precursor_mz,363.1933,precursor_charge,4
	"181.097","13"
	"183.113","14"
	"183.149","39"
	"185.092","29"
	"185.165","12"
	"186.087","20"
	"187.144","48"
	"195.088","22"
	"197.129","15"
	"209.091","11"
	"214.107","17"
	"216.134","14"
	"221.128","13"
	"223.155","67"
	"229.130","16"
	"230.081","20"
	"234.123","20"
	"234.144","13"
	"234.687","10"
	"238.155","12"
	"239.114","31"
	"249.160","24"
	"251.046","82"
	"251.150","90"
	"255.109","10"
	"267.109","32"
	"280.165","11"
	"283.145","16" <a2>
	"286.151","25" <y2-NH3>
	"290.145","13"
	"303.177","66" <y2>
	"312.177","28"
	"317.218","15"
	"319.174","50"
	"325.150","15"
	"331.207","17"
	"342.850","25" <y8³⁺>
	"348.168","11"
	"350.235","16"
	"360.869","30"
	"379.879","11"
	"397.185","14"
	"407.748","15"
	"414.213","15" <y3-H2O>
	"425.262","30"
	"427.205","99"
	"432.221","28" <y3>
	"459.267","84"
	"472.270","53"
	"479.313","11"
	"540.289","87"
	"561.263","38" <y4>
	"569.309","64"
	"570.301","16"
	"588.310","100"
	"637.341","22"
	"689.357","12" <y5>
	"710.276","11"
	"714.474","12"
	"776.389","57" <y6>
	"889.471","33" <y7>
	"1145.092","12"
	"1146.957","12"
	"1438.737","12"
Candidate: FYLHLSKEEQR - near certain, 99%
Molecular formula: C66H100N18O19
Error: +2.0 ppm
Share of listed intensity explained: 17%
Bond coverage: 7 of 10
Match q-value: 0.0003
Stretches of unproven order: F1-L3, Q10-R11

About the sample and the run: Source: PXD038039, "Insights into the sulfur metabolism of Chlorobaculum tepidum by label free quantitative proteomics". The sample was prepared from Chlorobaculum tepidum TLS. Peptides were generated by digestion with trypsin. These are HCD spectra.